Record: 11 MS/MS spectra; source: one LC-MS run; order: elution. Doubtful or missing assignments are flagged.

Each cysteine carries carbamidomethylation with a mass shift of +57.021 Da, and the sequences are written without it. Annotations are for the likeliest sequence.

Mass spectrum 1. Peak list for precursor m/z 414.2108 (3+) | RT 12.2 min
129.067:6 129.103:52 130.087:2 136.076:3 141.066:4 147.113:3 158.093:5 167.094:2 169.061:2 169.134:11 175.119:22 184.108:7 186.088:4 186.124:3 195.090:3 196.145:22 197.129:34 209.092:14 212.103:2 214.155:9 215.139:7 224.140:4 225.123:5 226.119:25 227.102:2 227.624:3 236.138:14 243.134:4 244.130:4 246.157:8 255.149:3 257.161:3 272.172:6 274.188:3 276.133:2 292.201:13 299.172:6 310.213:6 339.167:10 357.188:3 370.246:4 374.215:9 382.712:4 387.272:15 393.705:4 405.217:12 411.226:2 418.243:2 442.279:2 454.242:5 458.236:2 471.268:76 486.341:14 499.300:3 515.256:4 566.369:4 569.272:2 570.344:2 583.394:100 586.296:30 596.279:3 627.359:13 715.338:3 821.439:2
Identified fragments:
175.119 y1 +R
246.157 y2 +A
442.279 y4 +PV
499.300 y5 +G
627.359 y7 +GA
382.712 y8^2+ +H
821.439 y9 +G
411.226 y9^2+
186.088 b2 +AN
169.061 b2-NH3
158.093 a2
136.076 imm Y
Proposed peptide: ANAYGHGAGPVAR (high)
Modifications: none
Formula: C53H81N19O16
Precursor error: -0.2 ppm

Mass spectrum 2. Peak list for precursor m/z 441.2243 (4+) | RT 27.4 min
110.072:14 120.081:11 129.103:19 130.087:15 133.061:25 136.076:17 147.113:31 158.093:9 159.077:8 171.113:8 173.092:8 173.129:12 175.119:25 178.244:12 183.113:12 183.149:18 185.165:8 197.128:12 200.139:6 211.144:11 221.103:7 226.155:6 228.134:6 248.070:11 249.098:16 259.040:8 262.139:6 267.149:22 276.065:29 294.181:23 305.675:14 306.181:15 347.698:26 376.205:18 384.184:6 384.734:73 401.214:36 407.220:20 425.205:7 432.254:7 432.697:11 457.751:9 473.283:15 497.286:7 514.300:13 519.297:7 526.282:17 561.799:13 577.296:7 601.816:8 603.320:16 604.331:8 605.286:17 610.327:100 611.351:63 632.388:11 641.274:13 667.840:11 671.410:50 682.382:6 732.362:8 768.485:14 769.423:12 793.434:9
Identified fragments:
175.119 y1 +R
497.286 y5
457.751 y8^2+ +NFR
526.282 y9^2+ +H
561.799 y10^2+ +A
610.327 y11^2+ +P
407.220 y11^3+
667.840 y12^2+ +D
732.362 y13^2+ +E
228.134 b2 +IN
158.093 y1-NH3
601.816 y11-NH3^2+
200.139 a2
110.072 imm H
120.081 imm F
Proposed peptide: INAEDPAHNFRPAPGR (very high)
Modifications: none
Formula: C76H116N26O23
Precursor error: -1.5 ppm
Probable co-eluting peptide: LGTPLPER/2 at m/z 441.76, with b2 171.113, y3 401.214, y4 514.300, y5 611.351, y7 769.423

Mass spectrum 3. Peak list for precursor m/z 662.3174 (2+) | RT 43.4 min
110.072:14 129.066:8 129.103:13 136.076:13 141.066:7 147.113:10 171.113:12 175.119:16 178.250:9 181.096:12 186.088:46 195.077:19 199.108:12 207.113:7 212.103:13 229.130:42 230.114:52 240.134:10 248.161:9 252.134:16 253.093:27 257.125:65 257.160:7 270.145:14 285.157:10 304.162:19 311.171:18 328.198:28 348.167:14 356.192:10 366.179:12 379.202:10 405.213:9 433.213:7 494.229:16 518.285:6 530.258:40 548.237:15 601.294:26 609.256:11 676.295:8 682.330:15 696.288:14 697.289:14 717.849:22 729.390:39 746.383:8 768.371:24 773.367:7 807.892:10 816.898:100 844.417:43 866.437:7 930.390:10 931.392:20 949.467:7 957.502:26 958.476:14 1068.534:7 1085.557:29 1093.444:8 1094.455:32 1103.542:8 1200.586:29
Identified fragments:
147.113 y1 +K
949.467 y8
129.103 y1-H2O
366.179 y6-H2O^2+
212.103 b2-CH4SO
311.171 b3-CH4SO
844.417 b7-H2O
Proposed peptide: M[Oxidation]QVTVTWEGEK (low)
Probable co-eluting peptide: TQYSFSDDMTK/2 at m/z 661.78, with b2 230.114, y2 248.161, y3 379.202, y4 494.229, y5 609.256, y6 696.288, y8 930.390, y9 1093.444

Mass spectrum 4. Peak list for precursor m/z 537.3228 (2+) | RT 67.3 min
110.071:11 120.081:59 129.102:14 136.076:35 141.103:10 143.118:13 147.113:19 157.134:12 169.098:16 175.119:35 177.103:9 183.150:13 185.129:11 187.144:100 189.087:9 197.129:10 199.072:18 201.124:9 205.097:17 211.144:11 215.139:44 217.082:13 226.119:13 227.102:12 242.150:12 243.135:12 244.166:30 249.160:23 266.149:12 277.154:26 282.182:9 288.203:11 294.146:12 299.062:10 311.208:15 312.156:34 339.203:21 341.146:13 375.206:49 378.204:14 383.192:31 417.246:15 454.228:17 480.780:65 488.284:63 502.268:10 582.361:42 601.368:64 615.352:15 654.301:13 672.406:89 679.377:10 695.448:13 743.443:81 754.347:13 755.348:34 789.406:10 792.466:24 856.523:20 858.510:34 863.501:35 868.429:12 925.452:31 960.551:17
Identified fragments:
147.113 y1 +K
679.377 y6
792.466 y7 +L
863.501 y8 +A
960.551 y9 +P
480.780 y9^2+
211.144 b2 +LP
282.182 b3 +A
129.102 y1-H2O
183.150 a2
136.076 imm Y
Proposed peptide: LPALQALGYK (very high)
Modifications: none
Formula: C51H84N12O13
Precursor error: +2.8 ppm

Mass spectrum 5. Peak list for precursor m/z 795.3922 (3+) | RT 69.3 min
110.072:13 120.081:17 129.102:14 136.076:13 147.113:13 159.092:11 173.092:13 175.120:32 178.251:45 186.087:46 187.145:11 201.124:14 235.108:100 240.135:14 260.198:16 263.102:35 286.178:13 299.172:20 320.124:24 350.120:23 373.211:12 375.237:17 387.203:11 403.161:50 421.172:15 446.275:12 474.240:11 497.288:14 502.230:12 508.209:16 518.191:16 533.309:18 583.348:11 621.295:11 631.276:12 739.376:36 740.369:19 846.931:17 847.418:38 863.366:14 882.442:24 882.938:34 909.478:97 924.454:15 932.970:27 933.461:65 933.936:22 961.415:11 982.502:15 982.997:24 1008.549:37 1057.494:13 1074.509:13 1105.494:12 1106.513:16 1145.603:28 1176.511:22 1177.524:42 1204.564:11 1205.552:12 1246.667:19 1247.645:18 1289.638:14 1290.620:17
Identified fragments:
175.120 y1 +R
375.237 y3 +SL
739.376 y6 +SYN
909.478 y8 +GI
1008.549 y9 +V
1145.603 y10 +H
1246.667 y11 +T
846.931 y16^2+
882.442 y17^2+ +A
932.970 y18^2+ +T
982.502 y19^2+ +V
263.102 b2 +DF
320.124 b3 +G
421.172 b4 +T
621.295 b6 +VT
924.454 y18-NH3^2+
403.161 b4-H2O
502.230 b5-H2O
235.108 a2
173.092 internal TA
201.124 internal TV
373.211 internal TVTA
110.072 imm H
120.081 imm F
136.076 imm Y
882.938 y17^2+ isotope
982.997 y19^2+ isotope
Proposed peptide: DFGTVTAGSSNTTHVGISYNSLR (very high)
Modifications: none
Formula: C101H158N30O37
Precursor error: +6.0 ppm

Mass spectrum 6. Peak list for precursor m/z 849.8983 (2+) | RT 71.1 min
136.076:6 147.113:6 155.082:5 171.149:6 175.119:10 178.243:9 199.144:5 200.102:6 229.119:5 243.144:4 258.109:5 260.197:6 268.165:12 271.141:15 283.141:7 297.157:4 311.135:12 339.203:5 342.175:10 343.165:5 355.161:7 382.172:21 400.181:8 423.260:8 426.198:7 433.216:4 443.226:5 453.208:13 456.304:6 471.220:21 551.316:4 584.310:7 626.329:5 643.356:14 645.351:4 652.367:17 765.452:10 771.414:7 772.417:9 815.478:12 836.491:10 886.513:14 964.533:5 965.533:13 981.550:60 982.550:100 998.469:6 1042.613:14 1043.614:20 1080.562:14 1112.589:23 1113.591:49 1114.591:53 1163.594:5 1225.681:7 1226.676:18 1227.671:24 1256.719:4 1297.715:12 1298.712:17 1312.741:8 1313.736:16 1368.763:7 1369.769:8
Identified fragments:
147.113 y1 +K
260.197 y2 +I
423.260 y3 +Y
551.316 y4 +Q
652.367 y5 +T
765.452 y6 +I
836.491 y7 +A
965.533 y8 +E
1080.562 y9 +D
343.165 b4
1163.594 y10-CH4SO
136.076 imm Y
Proposed peptide: IGGDEM[Oxidation]DEAITQYIK (high)
Modifications: oxidation on M6
Formula: C72H115N17O28S
Precursor error: +0.1 ppm
Probable co-eluting peptide: EAGAAAIMPLGAPIGSNR/2 at m/z 848.45, with y1 175.119, b3 258.109, b5 400.181, y4 433.216, b6 471.220, y6 643.356, y8 771.414, y10 981.550, y11 1112.589, y12 1225.681

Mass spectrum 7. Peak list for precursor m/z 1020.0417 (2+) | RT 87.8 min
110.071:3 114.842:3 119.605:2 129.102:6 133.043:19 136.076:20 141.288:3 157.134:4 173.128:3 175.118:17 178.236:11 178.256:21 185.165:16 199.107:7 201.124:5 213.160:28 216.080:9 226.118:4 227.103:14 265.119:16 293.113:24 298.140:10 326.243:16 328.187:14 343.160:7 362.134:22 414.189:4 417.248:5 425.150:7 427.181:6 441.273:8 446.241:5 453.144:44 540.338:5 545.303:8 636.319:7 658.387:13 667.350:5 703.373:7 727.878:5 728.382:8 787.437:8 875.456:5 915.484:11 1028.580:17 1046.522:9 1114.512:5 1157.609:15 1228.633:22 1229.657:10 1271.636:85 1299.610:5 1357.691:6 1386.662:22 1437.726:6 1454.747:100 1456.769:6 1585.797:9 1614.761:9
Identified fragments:
175.118 y1 +R
703.373 y7
875.456 y9 +AT
1046.522 y11 +GN
1271.636 y13 +PQ
636.319 y13^2+
1386.662 y14 +D
1614.761 y16 +DI
213.160 b2 +VL
326.243 b3 +L
540.338 b5 +VD
185.165 a2
328.187 internal LVD
441.273 internal LLVD
Proposed peptide: VLLVDIDPQGNATSGLGVDR (very high)
Modifications: none
Formula: C87H147N25O31
Precursor error: -0.3 ppm
Protein: Sporulation initiation inhibitor protein Soj (Moth_2516, Q2RFJ1)

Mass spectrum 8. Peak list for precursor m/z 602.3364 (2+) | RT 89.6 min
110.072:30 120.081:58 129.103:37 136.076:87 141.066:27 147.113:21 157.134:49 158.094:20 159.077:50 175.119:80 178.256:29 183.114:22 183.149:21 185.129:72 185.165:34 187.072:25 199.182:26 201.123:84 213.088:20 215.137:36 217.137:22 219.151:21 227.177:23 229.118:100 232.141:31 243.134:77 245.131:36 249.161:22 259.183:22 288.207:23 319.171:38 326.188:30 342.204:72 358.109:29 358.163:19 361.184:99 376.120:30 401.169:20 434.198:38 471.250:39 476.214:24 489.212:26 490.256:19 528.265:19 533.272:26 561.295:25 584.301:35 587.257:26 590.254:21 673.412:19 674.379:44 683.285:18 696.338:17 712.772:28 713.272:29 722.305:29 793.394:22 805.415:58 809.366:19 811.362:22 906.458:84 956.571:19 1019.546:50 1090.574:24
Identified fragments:
147.113 y1 +K
490.256 y4 +DID
561.295 y5 +A
674.379 y6 +L
805.415 y7 +M
906.458 y8 +T
1019.546 y9 +L
1090.574 y10 +A
185.129 b2 +LA
129.103 y1-H2O
157.134 a2
Proposed peptide: LALTMLADIDK (very high)
Modifications: none
Formula: C53H94N12O17S
Precursor error: +0.2 ppm

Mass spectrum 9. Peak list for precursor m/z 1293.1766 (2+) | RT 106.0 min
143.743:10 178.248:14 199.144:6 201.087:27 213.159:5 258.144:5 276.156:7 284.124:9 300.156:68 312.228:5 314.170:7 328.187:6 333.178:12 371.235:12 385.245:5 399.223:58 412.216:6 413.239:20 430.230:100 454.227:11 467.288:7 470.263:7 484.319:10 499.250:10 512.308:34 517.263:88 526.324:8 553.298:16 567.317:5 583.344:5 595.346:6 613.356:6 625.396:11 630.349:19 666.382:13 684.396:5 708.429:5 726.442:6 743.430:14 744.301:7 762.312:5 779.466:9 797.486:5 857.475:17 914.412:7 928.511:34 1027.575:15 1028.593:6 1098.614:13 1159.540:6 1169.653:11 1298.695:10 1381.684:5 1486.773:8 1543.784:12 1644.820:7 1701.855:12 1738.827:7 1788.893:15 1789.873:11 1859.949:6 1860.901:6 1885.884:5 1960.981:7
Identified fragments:
276.156 y2 +EK
333.178 y3 +G
430.230 y4 +P
517.263 y5 +S
630.349 y6 +I
743.430 y7 +L
857.475 y8 +N
928.511 y9 +A
1027.575 y10 +V
1098.614 y11 +A
1169.653 y12 +A
1298.695 y13 +E
1486.773 y15 +GM
1543.784 y16 +G
1644.820 y17 +T
1701.855 y18 +G
1788.893 y19 +S
1960.981 y21 +TA
201.087 b2 +AE
300.156 b3 +V
399.223 b4 +V
512.308 b5 +I
625.396 b6 +L
726.442 b7 +T
797.486 b8 +A
258.144 y2-H2O
412.216 y4-H2O
499.250 y5-H2O
708.429 b7-H2O
779.466 b8-H2O
199.144 internal VV
213.159 internal VI
284.124 internal PGE
312.228 internal VVI
328.187 internal EVV
Proposed peptide: AEVVILTASGTGGMEAAVANLISPGEK (very high)
Modifications: none
Formula: C111H189N29O39S
Precursor error: -1.2 ppm

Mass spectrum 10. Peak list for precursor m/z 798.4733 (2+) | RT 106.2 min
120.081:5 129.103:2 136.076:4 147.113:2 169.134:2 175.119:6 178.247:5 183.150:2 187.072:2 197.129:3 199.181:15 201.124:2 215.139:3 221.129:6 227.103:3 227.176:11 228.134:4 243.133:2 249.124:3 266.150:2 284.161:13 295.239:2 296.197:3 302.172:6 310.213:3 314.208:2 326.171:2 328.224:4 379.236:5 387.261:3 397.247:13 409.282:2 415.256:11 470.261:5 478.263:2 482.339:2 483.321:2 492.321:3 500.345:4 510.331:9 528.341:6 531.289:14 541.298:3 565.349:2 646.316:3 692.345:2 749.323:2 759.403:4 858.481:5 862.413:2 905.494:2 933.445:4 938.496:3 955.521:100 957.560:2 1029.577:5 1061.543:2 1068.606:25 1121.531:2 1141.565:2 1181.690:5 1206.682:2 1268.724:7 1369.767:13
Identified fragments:
175.119 y1 +R
531.289 y4 +NLE
646.316 y5 +D
759.403 y6 +L
955.521 y8 +PV
478.263 y8^2+
1068.606 y9 +L
1181.690 y10 +L
1268.724 y11 +S
1369.767 y12 +T
227.176 b2 +LI
328.224 b3 +T
415.256 b4 +S
528.341 b5 +L
938.496 y8-NH3
310.213 b3-H2O
397.247 b4-H2O
510.331 b5-H2O
199.181 a2
387.261 a4
500.345 a5
169.134 internal PV-CO
197.129 internal PV
201.124 internal SL
215.139 internal IT
228.134 internal NL
243.133 internal LE
284.161 internal ITS-H2O
296.197 internal SLL-H2O
302.172 internal ITS
314.208 internal SLL
Proposed peptide: LITSLLPVLDNLER (very high)
Modifications: none
Formula: C72H126N18O22
Precursor error: +1.7 ppm
Probable co-eluting peptide: FYHETAIAIQVSDNLSSEELK/3 at m/z 798.73, with y1 147.113, y6 692.345, b6 749.323, b7 862.413, b8 933.445, y10 1121.531

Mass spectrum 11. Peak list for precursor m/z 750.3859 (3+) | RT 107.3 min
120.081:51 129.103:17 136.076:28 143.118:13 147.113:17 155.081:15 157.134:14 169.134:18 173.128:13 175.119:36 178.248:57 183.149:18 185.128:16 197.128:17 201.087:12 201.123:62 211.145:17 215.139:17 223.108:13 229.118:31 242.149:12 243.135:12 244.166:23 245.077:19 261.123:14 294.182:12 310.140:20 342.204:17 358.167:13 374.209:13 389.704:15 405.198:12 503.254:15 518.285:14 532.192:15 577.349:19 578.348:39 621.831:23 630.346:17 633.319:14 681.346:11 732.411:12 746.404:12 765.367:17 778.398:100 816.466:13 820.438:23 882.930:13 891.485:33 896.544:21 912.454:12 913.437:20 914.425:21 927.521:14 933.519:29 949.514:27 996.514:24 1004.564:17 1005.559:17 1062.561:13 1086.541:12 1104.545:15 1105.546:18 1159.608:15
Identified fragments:
147.113 y1 +K
405.198 y3 +EE
518.285 y4 +L
681.346 y5 +Y
778.398 y6 +P
389.704 y6^2+
891.485 y7 +L
1004.564 y8 +I
185.128 b2 +IA
129.103 y1-H2O
157.134 a2
374.209 internal LPY
503.254 internal PYLE
136.076 imm Y
1005.559 y8 isotope
Proposed peptide: IADETIGTTVDEILPYLEEK (high)
Modifications: none
Formula: C100H161N21O37
Precursor error: -0.2 ppm
Protein: Carbon monoxide dehydrogenase/acetyl-CoA synthase subunit alpha (P27988)

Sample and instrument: Taxonomy: Moorella thermoacetica ATCC 39073. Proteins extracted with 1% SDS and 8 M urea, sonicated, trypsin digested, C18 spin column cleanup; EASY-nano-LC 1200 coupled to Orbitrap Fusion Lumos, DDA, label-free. Sample details: strain: ATCC 39073. Proteolytic enzyme: trypsin. The mass spectrometer used was Orbitrap Fusion Lumos, with HCD as the fragmentation method.